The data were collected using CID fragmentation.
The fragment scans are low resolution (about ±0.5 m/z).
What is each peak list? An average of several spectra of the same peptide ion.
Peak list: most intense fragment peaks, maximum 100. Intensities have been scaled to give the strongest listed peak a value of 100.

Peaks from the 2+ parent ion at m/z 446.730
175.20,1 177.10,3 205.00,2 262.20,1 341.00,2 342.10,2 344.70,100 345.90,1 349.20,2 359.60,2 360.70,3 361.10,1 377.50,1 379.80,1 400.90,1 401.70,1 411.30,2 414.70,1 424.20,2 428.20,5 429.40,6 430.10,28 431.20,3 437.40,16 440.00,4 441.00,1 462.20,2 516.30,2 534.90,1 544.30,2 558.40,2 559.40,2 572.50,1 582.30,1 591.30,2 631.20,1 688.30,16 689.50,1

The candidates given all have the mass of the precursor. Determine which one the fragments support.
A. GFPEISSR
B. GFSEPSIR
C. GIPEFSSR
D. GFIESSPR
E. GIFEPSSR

Selected: A, GFPEISSR. Number of matched b and y ions: 11 for A, 4 for B, 5 for C, 5 for D and 5 for E.

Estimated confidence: very high
Fragment assignments:
344.70  y(6)++
688.30  y(6)
437.40  precursor-H2O++
177.10  a(2)
349.20  y(3)
205.00  b(2)
462.20  y(4)